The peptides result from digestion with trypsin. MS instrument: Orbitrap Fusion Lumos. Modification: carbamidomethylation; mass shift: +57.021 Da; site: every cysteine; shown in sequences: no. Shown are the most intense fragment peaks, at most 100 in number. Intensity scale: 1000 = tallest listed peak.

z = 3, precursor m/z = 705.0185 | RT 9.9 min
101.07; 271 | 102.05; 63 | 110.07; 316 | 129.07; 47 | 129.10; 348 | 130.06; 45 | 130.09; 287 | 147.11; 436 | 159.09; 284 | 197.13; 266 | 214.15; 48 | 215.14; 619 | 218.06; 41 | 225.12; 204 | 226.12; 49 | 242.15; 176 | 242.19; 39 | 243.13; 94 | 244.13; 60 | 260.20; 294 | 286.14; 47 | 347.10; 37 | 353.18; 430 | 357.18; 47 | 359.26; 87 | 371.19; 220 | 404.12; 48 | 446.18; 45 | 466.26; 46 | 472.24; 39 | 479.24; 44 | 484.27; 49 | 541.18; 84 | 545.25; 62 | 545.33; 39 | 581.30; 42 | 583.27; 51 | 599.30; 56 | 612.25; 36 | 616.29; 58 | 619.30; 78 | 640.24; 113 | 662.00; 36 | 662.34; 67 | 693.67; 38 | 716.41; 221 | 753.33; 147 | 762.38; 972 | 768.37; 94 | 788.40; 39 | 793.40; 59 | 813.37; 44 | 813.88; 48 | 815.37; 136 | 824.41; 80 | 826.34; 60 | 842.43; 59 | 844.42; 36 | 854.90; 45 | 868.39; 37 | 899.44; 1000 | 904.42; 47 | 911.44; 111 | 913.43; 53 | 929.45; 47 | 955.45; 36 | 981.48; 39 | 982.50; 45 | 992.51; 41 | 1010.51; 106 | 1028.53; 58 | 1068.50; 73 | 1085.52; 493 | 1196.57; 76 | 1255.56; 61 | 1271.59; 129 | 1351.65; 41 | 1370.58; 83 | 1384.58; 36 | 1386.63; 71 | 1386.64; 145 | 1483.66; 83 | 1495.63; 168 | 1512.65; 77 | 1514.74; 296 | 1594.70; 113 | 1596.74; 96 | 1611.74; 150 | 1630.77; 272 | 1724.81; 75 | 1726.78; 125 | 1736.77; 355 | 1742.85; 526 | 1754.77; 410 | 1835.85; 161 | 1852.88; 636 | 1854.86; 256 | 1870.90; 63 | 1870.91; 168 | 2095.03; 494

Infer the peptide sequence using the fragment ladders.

The precursor sits at m/z 705.0185 with charge 3+, so the neutral mass is 2112.034 Da.

Stepping through the y ions from the C-terminus, beginning from water plus a proton (19.018):
y1 147.11: +128.09 = K
y2 260.20: +113.09 = L/I
y3 359.26: +99.06 = V
y ion 545.33: +186.07 = maybe W, or A + D, or E + G; order not shown
y ion 762.38: +217.05 = maybe C(+57.02) + G; order not shown
y ion 899.44: +137.06 = H
y ion 1085.52: +186.08 = W
y ion 1386.64: +301.12 = maybe D + W; order not shown
y ion 1514.74: +128.10 = K
y ion 1742.85: +228.11 = maybe D + L/I, or E + V, or M + P; order not shown
y ion 1870.91: +128.06 = Q
End of the y ladder to MH+: 242.13 = maybe E + L/I, or K + N; order not shown

b series (read from the N-terminus; start 1.007, a proton):
b2 243.13: +242.12 = maybe E + L/I, or K + N; order not shown
b3 371.19: +128.06 = Q
b4 484.27: +113.08 = L/I
b5 599.30: +115.03 = D
b7 842.43: +243.13 = maybe D + K, or R + S; order not shown
b8 929.45: +87.02 = S
b9 1028.53: +99.08 = V
b11 1351.65: +323.12 = maybe H + W; order not shown
b ion 1754.77: +403.12 = an unresolved gap
From: last b ion; to: whole peptide (MH+ - H2O); difference: 340.26 = an unresolved gap

Given the precursor mass, the b ion at 842.43 and the y ion at 1386.64 break bonds that are 115.02 apart: D

Result: (242.12 Da)QLDKDSVWH(217.05 Da)(186.07 Da)VLK, incomplete where a mass is shown. Read L as L or I.

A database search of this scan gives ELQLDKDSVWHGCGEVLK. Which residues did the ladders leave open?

Gap 242.12 -> EL (242.127)
Gap 217.05 -> GC[Carbamidomethyl] (217.052)
Gap 186.07 -> GE (186.064)
The peptide's calculated mass is 2112.031 Da.

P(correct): 99%
Annotated peaks: 899.44 y8, 762.38 y7, 1852.88 y16-H2O, 215.14 a2, 1742.85 y15, 1085.52 y9, 147.11 y1, 353.18 y6++, 1754.77 b15, 1736.77 b15-H2O, 129.10 y1-H2O, 110.07 imm H, 1514.74 y13, 260.20 y2, 130.09 y1-NH3, 159.09 imm W, 101.07 imm Q, 371.19 b3, 225.12 b2-H2O, 242.15 internal-LQ, 1870.91 y16, 1835.85 b16-H2O, 1611.74 y14-H2O, 1386.64 y12, 1726.78 a15, 911.44 b8-H2O, 1010.51 b9-H2O, 243.13 b2, 359.26 y3, 824.41 b7-H2O, 1068.50 y9-NH3, 102.05 a1, 244.13 internal-DK, 842.43 b7, 1028.53 b9, 599.30 b5, 484.27 b4, 404.12 internal-GCGE, 214.15 internal-LQ-CO, 286.14 internal-GEV, 929.45 b8, 357.18 internal-QLD, 466.26 b4-H2O, 813.37 b14++, 581.30 b5-H2O, 218.06 internal-GC, 1351.65 b11, 992.51 y17++, 242.19 y2-H2O, 472.24 internal-LDKD, 545.33 y5, 347.10 internal-CGE, 662.00 y17+++